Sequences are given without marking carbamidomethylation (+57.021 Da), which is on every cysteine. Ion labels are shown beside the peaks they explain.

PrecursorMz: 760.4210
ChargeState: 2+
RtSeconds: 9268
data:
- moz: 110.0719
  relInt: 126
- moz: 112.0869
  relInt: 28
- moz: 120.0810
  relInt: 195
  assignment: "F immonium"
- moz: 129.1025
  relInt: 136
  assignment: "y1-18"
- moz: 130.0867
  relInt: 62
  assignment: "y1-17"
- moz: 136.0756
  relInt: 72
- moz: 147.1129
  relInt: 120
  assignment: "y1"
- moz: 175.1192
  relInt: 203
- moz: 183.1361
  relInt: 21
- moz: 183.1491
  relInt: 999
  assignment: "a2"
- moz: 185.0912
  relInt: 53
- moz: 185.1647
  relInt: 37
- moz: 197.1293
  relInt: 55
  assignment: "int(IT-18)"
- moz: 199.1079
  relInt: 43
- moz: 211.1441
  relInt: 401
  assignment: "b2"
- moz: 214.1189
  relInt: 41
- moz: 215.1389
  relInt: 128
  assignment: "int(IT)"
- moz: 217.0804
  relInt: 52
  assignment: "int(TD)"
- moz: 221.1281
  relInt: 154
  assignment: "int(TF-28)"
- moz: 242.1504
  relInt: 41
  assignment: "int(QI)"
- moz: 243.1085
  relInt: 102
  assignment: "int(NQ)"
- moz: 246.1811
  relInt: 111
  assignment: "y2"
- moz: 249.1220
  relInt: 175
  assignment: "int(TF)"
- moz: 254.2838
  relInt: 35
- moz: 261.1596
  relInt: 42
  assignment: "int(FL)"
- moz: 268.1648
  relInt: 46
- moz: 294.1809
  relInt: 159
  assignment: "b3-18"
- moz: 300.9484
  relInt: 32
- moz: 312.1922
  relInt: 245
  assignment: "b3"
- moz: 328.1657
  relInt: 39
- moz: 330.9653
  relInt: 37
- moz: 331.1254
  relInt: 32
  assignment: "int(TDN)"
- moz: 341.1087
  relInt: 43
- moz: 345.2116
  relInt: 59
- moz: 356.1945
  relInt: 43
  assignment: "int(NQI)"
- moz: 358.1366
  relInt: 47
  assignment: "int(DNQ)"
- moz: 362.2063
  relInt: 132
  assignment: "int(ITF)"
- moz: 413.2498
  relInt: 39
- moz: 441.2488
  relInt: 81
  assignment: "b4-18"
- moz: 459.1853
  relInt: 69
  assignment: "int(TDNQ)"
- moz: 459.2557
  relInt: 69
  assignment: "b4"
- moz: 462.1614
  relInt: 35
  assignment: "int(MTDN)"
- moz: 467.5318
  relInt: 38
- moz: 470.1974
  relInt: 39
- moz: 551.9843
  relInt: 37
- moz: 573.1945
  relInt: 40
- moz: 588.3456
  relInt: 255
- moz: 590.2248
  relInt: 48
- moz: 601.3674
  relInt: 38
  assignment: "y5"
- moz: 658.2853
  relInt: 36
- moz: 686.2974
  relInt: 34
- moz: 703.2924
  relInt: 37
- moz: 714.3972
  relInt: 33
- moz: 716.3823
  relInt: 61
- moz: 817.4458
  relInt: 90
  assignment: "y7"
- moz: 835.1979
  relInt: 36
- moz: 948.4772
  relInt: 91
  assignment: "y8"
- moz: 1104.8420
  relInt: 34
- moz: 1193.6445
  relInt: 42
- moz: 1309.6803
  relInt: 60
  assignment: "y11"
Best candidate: PITFLMTDNQIVK - 99%
Formula: C69H114N16O20S; Share of listed intensity explained: 70%; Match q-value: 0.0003; Cleavage: one end was not made by the enzyme; Residues the ladder does not order: P1-I2, T7-D8, N9-I11

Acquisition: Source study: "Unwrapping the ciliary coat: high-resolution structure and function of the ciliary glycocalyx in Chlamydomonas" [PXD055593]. The biological source of the sample is Chlamydomonas reinhardtii. The sample: strain: M32; genotype: wild type; material: isolated cilia. Digestion: trypsin. How were the spectra acquired? On Q Exactive HF, using HCD.